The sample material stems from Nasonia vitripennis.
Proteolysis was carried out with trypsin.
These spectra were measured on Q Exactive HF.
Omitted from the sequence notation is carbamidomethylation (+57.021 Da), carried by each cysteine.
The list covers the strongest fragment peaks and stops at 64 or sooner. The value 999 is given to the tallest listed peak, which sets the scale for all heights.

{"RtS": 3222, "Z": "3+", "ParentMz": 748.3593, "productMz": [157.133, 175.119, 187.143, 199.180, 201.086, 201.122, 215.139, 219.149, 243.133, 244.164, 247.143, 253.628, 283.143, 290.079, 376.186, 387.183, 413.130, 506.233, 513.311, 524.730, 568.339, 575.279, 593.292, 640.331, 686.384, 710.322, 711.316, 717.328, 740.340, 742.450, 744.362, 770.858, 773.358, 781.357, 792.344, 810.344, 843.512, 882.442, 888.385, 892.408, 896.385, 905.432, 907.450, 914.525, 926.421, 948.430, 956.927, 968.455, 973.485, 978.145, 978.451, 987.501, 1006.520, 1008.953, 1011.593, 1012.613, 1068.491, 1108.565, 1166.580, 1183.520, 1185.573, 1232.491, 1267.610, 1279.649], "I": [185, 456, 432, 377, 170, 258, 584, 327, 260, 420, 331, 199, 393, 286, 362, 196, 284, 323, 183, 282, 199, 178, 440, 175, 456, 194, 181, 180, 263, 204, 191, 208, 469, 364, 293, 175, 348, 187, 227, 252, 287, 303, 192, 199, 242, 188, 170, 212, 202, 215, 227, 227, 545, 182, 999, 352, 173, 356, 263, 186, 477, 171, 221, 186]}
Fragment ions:
175.12  y1 +R
742.45  y7
843.51  y8 +T
914.53  y9 +A
1011.59  y10 +P
948.43  y17++
1232.49  b10
Proposed peptides:
#1 IHPCEQGSCYPATGNLLIGR (confidence 90%)
Chemical formula: C95H151N29O30S2
Calculated monoisotopic mass: 2242.0623 Da
Error: -2.8 ppm
Explained intensity: 14%
From protein: Laminin subunit beta-2 (100123956, A0A7M7H7N2)
Position in protein: 68-87
Protein's organism: Nasonia vitripennis
Measured neutral mass: 2242.056 Da
Likely co-fragmented peptide: EALDYLESNTDAR, 2+, precursor 748.85. Ions: b2 201.09, y7 792.34, y8 905.43, y9 1068.49, y10 1183.52